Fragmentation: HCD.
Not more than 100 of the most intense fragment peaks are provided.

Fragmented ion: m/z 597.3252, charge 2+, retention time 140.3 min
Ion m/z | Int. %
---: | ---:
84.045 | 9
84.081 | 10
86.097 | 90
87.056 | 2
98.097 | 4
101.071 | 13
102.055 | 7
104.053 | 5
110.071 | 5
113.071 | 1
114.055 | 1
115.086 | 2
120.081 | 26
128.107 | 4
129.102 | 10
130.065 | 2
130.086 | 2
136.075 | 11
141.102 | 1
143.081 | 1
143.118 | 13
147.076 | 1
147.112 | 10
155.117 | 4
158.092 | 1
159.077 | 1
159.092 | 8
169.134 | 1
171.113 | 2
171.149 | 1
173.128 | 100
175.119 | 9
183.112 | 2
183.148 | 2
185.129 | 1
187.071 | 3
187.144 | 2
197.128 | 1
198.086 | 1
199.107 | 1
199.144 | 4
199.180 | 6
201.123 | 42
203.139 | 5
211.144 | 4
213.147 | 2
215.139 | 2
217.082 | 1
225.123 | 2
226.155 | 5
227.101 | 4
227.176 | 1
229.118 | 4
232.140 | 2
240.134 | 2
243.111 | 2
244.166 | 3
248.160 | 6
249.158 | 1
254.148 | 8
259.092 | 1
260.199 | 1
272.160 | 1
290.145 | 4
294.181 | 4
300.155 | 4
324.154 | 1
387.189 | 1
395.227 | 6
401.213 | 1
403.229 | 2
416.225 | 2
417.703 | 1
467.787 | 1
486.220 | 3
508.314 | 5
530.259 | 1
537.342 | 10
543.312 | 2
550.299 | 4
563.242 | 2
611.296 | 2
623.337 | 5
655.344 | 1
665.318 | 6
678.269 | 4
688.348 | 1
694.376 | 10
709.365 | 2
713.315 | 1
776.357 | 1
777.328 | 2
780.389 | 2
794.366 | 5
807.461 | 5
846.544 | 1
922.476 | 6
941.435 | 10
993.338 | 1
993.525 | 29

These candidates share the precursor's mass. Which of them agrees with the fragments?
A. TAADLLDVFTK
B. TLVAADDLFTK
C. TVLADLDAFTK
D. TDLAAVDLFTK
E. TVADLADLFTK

E, namely TVADLADLFTK. Ion types: b and y; matched: 3 for A, 6 for B, 6 for C, 6 for D and 11 for E.

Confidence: very high, 99%
What each peak is: 84.081 K-NH3 immonium, 86.097 L/I immonium, 120.081 F immonium, 129.102 y1-H2O, 130.086 y1-NH3, 143.118 internal VA-CO, 147.112 y1, 159.077 internal AD-CO, 171.113 internal VA, 173.128 a2, 183.112 b2-H2O, 185.129 internal LA, 187.071 internal AD, 201.123 b2, 229.118 internal DL, 244.166 a3, 248.160 y2, 254.148 b3-H2O, 272.160 b3, 300.155 internal ADL, 387.189 b4, 395.227 y3, 508.314 y4, 623.337 y5, 694.376 y6, 807.461 y7, 993.525 y9